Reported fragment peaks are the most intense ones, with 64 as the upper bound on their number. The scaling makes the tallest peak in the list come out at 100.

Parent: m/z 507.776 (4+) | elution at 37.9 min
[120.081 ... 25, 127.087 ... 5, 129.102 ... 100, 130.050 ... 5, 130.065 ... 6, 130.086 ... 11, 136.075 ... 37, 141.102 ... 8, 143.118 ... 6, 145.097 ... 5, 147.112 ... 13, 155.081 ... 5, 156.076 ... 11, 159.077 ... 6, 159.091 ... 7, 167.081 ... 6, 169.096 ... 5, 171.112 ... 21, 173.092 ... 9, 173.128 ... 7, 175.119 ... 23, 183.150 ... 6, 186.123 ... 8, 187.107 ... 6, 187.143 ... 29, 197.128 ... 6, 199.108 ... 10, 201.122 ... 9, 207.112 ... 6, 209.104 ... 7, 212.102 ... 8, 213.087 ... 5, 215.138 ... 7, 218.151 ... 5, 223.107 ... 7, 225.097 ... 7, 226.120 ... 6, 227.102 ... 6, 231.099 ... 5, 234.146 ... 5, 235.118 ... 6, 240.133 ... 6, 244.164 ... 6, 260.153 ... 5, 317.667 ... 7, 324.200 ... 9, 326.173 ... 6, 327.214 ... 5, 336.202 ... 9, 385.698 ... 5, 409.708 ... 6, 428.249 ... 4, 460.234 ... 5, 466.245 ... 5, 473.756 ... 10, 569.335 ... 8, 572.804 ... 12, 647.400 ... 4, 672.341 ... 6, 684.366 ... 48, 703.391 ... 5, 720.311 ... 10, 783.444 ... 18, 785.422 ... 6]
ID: IGRIEDVTPTPSDSTRRK
ID confidence: 0.99
Next best: none close
Modifications: none; Chemical formula: C84H146N28O30; Intensity explained: 39%; Backbone bonds with an ion: 9 of 17; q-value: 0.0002; Measured neutral mass: 2027.075 Da; Order not shown by the fragments: I1-G2, I4-E5, P9-T10, P11-D13, S14-R17
Annotation:
  147.112 y1
  647.400 y5
  324.200 y5(2+)
  473.756 y8(2+)
  572.804 y10(2+)
  171.112 b2
  327.214 b3
  569.335 b5
  684.366 b6
  783.444 b7
  129.102 y1-H2O
  130.086 y1-NH3
  143.118 a2

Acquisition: Protein cleavage by trypsin. Acquisition was done on Q Exactive HF.